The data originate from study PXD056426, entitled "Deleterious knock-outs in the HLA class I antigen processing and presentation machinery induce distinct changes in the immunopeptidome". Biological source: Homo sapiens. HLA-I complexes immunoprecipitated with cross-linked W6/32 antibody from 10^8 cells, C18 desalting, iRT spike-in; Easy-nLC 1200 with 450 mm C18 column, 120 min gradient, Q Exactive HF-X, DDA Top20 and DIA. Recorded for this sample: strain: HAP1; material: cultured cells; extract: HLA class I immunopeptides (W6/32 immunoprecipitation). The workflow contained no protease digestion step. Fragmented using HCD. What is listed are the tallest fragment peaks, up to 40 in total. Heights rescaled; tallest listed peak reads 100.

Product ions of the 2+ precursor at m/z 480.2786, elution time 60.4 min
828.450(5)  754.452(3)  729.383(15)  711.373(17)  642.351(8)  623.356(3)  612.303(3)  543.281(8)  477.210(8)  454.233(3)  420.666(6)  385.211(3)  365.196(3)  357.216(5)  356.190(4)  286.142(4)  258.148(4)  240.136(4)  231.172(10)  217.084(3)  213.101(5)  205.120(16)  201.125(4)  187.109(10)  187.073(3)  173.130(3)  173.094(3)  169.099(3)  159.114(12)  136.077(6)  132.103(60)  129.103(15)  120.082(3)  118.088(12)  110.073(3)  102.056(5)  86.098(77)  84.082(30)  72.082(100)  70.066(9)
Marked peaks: [(72.082, "imm(V)"), (84.082, "imm(K-NH3)"), (86.098, "imm(L/I)"), (102.056, "imm(E)"), (132.103, "y1"), (159.114, "int VS-CO"), (169.099, "int VS-H2O"), (187.073, "int GE"), (187.109, "int VS"), (231.172, "y2"), (240.136, "b2-H2O"), (258.148, "b2"), (286.142, "int EVG"), (356.190, "b7-H2O++"), (357.216, "b3"), (365.196, "b7++"), (385.211, "int VGEV"), (543.281, "b5"), (642.351, "b6"), (711.373, "b7-H2O"), (729.383, "b7"), (828.450, "b8")]
Peptide: KEVGEVSVL
Confidence: 0.99
Elemental formula: C42H74N10O15 | Theoretical neutral mass: 958.5335 Da | Explained intensity: 78% | Bond coverage: 6 of 8 | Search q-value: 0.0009 | Taxon: Homo sapiens | Residues the ladder does not order: K1-E2, G4-E5